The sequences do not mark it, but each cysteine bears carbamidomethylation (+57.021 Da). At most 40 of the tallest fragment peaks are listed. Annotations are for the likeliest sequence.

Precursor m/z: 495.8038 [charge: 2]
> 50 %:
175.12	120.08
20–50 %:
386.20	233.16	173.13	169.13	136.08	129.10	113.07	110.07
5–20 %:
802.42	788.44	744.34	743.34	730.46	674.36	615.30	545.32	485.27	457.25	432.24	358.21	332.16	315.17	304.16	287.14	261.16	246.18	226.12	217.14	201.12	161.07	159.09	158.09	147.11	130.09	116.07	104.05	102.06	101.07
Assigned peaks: y1 +K 147.11, y2 +V 246.18, y7 730.46, b2 +LF 261.16, y1-H2O 129.10, y1-NH3 130.09, a2 233.16, ATN internal 287.14, TNV internal 315.17, ATNV internal 386.20, immonium F 120.08
Proposed peptide: LFATNVVVK - fairly confident, 90%
Elemental formula: C47H79N11O12
Intensity explained: 36%
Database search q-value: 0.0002
Source protein: AP-2 complex subunit mu-1 (NCU09673, Q1K6R0)
Residues: 320-328
Taxon: Neurospora crassa
Measured neutral mass: 989.593 Da
Residues the ladder does not order: L1-F2, A3-V7

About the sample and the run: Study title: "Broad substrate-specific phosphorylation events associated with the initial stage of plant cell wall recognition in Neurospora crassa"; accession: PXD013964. Organism(s): Neurospora crassa. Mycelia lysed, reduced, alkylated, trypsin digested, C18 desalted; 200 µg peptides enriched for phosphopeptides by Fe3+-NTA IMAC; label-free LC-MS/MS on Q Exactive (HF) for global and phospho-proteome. Proteins were cut into peptides with trypsin.